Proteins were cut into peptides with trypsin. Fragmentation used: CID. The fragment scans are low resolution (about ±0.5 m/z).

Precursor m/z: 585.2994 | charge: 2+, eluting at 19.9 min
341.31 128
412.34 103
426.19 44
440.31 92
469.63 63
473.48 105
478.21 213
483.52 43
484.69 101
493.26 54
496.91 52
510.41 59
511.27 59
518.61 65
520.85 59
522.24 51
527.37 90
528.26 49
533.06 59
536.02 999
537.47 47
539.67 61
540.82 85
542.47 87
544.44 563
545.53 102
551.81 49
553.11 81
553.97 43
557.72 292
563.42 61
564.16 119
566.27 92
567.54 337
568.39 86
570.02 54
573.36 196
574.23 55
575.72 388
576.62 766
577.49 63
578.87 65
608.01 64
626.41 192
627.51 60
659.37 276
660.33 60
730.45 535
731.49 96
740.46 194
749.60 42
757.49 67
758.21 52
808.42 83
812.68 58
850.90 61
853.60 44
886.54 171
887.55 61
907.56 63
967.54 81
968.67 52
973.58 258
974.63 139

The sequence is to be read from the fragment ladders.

The precursor appears at m/z 585.2994 with charge 2+; its neutral mass is 1168.584 Da.

y ions: C-terminus first, starting mass water plus a proton (19.018):
y? 473.48: +454.46 = an unresolved gap
y? 544.44: +70.96 = A
y? 659.37: +114.93 = D
y? 730.45: +71.08 = A
y? 886.54: +156.09 = tentatively R, or G + V, order unknown
y? 973.58: +87.04 = S
Remaining mass between the last y ion and MH+: 196.01 = tentatively P + V, order unknown

b ions in order from the N-terminus, measured from a proton (1.007):
b? 341.31: +340.30 = an unresolved gap
b? 440.31: +99.00 = V
b? 626.41: +186.10 = tentatively W, or A + D, or E + G, or S + V, order unknown
b? 853.60: +227.19 = tentatively A + R, or K/Q + V, or L/I + N, order unknown
b? 967.54: +113.94 = N
Beyond the last b ion, up to the whole peptide (MH+, less water): 184.04 = tentatively A + L/I, or P + S, order unknown

b 341.31 plus y 886.54 differs from the neutral mass plus two protons by 57.25 = G
b 853.60 plus y 473.48 differs from the neutral mass plus two protons by 156.48 = R

That gives <196.01>SGVADARN<184.04>; these steps do not settle the rest.

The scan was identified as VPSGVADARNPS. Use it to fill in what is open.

VP accounts for the 196.01 gap (calc. 196.121).
PS accounts for the 184.04 gap (calc. 184.085).
Total: 1168.584 Da calculated, 1168.584 Da from the precursor.

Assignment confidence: 99%
Fragment assignments: b(4) = 341.31 | a(5) = 412.34 | b(5) = 440.31 | y(4) = 473.48 | y(5)-NH3 = 527.37 | y(11)²⁺ = 536.02 | y(5) = 544.44 | y(5) isotope = 545.53 | prec-H2O²⁺ = 576.62 | b(7) = 626.41 | b(7) isotope = 627.51 | y(6) = 659.37 | y(6) isotope = 660.33 | y(7) = 730.45 | y(7) isotope = 731.49 | b(9) = 853.60 | y(9) = 886.54 | y(9) isotope = 887.55 | b(10) = 967.54 | b(10) isotope = 968.67 | y(10) = 973.58 | y(10) isotope = 974.63